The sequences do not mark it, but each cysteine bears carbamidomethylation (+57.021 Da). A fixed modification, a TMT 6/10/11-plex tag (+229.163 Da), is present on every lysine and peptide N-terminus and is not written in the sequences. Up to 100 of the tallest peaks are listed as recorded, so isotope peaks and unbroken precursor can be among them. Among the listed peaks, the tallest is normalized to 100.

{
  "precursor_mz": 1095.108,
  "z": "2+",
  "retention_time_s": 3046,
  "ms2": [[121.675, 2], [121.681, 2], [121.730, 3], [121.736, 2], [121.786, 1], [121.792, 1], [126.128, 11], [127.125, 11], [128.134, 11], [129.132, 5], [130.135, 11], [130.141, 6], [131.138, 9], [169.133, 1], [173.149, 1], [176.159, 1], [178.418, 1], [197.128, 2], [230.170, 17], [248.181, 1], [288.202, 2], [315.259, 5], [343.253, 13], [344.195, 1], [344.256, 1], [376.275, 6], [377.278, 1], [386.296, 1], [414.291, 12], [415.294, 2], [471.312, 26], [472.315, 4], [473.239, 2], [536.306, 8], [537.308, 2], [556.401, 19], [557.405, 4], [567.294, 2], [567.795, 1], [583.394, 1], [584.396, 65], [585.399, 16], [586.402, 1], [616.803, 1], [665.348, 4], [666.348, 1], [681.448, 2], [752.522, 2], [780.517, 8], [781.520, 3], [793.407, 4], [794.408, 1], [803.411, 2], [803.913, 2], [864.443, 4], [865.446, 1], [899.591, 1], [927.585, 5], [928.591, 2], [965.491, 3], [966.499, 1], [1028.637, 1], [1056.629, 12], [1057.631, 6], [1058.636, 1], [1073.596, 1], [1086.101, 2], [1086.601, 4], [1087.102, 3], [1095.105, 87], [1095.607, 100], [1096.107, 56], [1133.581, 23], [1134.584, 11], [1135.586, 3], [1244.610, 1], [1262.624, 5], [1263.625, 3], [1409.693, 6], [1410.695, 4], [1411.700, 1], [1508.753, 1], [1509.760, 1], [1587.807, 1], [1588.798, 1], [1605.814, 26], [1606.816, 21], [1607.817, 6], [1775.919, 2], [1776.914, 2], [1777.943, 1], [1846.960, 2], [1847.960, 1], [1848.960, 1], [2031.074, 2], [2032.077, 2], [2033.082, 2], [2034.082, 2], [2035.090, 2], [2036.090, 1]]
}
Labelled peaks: p++ 13C at 1095.607, p++ at 1095.105, b4 at 584.396, p++ 13C2 at 1096.107, b3 at 471.312, y12 at 1605.814, y8 at 1133.581, y12 13C at 1606.816, a4 at 556.401, tag ion at 230.170, b4 13C at 585.399, b1 at 343.253, b2 at 414.291, b8 at 1056.629, y8 13C at 1134.584, reporter at 127.125, reporter at 130.135, reporter at 126.128, reporter at 128.134, reporter at 131.138, b6 at 780.517, y2 at 536.306, reporter at 130.141, y12 13C2 at 1607.817, y10 at 1409.693, b8 13C at 1057.631, y1 at 376.275, reporter at 129.132, y9 at 1262.624, b7 at 927.585, a1 at 315.259, b3 13C at 472.315, y3 at 665.348, y4 at 793.407, a4 13C at 557.405, y5 at 864.443, y10 13C at 1410.695, p-NH3++ at 1086.601, y6 at 965.491, y8 13C2 at 1135.586, y9 13C at 1263.625, p-NH3++ 13C at 1087.102, b6 13C at 781.520, p-H2O++ at 1086.101, y12++ at 803.411, y14 at 1775.919, b5 at 681.448, y14 13C at 1776.914, internal-PVFE at 473.239, y12++ 13C at 803.913, y15 at 1846.960, b7 13C at 928.591, a6 at 752.522, y8++ at 567.294, y2 13C at 537.308, b2 13C at 415.294, internal-PV at 197.128, y15 13C at 1847.960, y4 13C at 794.408, b8 13C2 at 1058.636, b1 13C at 344.256, a2 at 386.296, y5 13C at 865.446, y10 13C2 at 1411.700, a8 at 1028.637, b4 13C2 at 586.402, y8++ 13C at 567.795, y11 at 1508.753, y6 13C at 966.499, internal-PV-CO at 169.133, a7 at 899.591, y9-H2O at 1244.610, y12-H2O at 1587.807, internal-PVF at 344.195, y11 13C at 1509.760, y3 13C at 666.348, y12-H2O 13C at 1588.798, y15 13C2 at 1848.960, y1 13C at 377.278
Top hit: LAGLPVFEPATAQECK (99%)
Backbone bonds with an ion: 14 of 15; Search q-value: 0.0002; Protein: Indolepyruvate oxidoreductase subunit IorA (iorA, A0ABX6NCR0); Protein's organism: Oceanidesulfovibrio marinus; Stretches of unproven order: P9-A10

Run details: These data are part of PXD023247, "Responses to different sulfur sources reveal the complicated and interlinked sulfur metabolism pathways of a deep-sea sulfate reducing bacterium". The sample was prepared from Oceanidesulfovibrio marinus. Sample conditions: run type: fraction series; strain: CS1; material: cells. Proteins were proteolysed with trypsin. Measured on Q Exactive Plus (HCD).